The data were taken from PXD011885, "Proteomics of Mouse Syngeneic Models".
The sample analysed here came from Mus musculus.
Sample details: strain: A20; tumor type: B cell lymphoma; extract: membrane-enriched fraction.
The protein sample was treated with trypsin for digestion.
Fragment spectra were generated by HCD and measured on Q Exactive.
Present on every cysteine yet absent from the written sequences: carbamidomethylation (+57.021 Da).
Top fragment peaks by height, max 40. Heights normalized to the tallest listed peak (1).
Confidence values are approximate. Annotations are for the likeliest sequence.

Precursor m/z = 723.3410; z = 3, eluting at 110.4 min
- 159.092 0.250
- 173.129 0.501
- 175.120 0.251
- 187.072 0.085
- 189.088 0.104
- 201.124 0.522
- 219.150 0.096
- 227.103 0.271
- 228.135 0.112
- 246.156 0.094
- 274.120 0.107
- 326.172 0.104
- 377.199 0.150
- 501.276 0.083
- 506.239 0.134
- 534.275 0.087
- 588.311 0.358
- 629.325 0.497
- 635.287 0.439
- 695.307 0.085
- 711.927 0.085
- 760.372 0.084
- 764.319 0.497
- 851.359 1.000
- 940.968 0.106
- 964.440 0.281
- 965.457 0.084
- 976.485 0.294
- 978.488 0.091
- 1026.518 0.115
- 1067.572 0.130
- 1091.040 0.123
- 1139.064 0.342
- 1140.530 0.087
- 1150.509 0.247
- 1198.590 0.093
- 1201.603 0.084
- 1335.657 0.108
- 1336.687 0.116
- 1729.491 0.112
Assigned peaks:
* 175.120 = y1
* 246.156 = y2
* 377.199 = y3
* 506.239 = y4
* 635.287 = y5
* 764.319 = y6
* 851.359 = y7
* 964.440 = y8
* 1150.509 = y10
* 695.307 = y12-H2O²⁺
* 219.150 = a2
* 173.129 = internal LS-CO
* 187.072 = internal EG
* 201.124 = internal LS
* 274.120 = internal SW
* 534.275 = internal FSWL
* 159.092 = imm(W)
Matches:
- VFSWLQQEGELSEEEMAR	almost certain
Mods: none
Monoisotopic mass: 2166.9892 Da
Error: +5.5 ppm
Matched intensity: 57%
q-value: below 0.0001
Observed mass: 2167.001 Da
Residues whose order the peaks leave open: V1-E8, G9-E10